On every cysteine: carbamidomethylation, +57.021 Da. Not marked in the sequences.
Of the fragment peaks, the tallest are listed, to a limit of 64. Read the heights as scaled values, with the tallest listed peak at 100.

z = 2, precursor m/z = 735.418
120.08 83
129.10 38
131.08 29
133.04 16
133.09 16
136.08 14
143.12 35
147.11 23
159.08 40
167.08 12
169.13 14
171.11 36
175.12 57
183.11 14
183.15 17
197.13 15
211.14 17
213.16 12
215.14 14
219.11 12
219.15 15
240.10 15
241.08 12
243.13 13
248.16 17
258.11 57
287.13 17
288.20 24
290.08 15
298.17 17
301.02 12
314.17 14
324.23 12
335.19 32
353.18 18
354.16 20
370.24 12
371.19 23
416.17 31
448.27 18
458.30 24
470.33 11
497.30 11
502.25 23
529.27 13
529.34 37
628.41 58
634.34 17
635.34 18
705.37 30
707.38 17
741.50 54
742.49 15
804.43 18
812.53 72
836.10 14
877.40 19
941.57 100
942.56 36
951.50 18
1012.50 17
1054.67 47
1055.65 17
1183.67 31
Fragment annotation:
175.12: y_1 +R
288.20: y_2 +L
458.30: y_4 +AV
529.34: y_5 +A
628.41: y_6 +V
741.50: y_7 +I
812.53: y_8 +A
941.57: y_9 +E
1054.67: y_10 +L
159.08: b_2 +SA
287.13: b_3 +Q
416.17: b_4 +E
529.27: b_5 +L
370.24: y_3-NH3
131.08: a_2
314.17: int(LEA)
353.18: int(QEL-H2O)
371.19: int(QEL)
Potential peptides:
  SAQELEAIVAAVLR - 99%
Modifications: none
Formula: C64H112N18O21
Monoisotopic mass: 1468.8249 Da
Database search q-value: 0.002
Protein: GatB/YqeY domain-containing protein (NITMOv2_1125, A0A0K2G9A9)
Termini: one end was not made by the enzyme
Order not shown by the fragments: S1-A2, A11-V12

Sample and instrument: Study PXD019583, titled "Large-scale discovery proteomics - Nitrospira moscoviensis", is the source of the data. The specimen is from Nitrospira moscoviensis. The sample: run type: fraction series; strain: M-1; genome: NZ_CP011801.1; material: cells; medium: NOB mineral salts medium with nitrite; setting: membrane bioreactor, steady state; extract: soluble protein fraction, high pH reversed-phase fractionated; fraction: high pH fraction 7. For digestion, trypsin was used. Instrument | Q Exactive.